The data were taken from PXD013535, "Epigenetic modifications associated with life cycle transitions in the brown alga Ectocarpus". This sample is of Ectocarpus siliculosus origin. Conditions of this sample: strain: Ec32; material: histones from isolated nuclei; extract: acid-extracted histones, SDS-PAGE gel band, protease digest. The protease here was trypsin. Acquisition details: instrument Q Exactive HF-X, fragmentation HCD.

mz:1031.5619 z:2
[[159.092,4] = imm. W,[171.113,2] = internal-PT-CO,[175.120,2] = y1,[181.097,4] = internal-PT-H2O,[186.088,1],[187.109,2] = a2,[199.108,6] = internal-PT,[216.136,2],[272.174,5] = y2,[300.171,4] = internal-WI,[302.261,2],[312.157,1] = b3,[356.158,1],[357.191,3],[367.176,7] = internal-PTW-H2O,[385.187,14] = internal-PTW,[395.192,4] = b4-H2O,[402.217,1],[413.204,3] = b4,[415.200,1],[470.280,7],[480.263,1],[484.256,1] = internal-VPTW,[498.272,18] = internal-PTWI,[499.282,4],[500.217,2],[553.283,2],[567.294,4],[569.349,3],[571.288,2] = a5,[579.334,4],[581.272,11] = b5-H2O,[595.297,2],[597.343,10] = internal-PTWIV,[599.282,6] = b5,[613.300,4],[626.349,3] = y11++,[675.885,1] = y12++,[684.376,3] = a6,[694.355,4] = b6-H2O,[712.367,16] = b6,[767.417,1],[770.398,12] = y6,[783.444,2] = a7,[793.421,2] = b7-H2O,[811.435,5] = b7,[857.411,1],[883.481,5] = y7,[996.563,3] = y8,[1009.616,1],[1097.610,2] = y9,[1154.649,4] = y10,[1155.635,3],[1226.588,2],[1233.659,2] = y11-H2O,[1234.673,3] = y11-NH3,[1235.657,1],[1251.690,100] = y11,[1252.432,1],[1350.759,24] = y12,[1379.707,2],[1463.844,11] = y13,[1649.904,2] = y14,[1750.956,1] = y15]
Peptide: DVPTWIVPGTILPC[+71.0371]NLPR
Confidence: 0.70